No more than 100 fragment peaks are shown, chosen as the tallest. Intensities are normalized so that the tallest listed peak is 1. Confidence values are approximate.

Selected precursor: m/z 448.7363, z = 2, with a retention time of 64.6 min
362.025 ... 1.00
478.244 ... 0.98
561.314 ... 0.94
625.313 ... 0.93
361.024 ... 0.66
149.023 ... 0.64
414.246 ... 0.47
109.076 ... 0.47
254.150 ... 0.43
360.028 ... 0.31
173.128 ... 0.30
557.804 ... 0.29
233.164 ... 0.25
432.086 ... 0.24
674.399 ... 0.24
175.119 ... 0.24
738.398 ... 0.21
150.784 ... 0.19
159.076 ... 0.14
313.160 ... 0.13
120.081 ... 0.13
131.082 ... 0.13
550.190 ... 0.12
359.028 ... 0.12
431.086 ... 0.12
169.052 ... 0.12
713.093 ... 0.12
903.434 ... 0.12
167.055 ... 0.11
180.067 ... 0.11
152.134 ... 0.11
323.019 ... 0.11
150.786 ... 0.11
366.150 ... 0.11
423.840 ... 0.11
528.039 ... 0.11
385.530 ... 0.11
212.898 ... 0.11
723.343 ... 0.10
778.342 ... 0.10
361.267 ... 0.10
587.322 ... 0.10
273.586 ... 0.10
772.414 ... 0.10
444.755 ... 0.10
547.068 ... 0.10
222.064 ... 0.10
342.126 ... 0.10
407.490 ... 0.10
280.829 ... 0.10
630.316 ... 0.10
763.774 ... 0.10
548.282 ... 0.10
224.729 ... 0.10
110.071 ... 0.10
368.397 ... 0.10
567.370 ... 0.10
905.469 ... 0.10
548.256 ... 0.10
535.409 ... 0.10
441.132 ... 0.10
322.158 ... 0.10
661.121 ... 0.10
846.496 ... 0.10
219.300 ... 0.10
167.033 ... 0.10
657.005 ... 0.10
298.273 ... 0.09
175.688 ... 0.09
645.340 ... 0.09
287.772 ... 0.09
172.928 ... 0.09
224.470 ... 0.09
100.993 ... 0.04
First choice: ASLFGM(ox)VR
Confidence: secure
Mods: oxidation on M6 | Mass error: -0.6 ppm | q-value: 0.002 | Order not shown by the fragments: A1-S2, G5-V7
Fragment ions: 175.12 is y1, 478.24 is y4, 625.31 is y5, 313.16 is y5 2+, 738.40 is y6, 159.08 is b2, 414.25 is y4-CH4SO, 561.31 is y5-CH4SO, 674.40 is y6-CH4SO, 254.15 is b3-H2O, 131.08 is a2, 120.08 is immonium F

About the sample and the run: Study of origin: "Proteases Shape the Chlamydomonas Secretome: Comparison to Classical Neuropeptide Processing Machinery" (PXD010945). The sample under study is from Chlamydomonas reinhardtii. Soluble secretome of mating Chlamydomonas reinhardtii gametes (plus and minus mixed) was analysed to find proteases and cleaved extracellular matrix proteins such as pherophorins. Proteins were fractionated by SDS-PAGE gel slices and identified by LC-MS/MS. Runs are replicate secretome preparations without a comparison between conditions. Experimental condition: material: soluble secretome of mating gametes; extract: SDS-PAGE gel slice, tryptic digest. Protein digestion was performed with trypsin. Analysis was carried out on Orbitrap Fusion.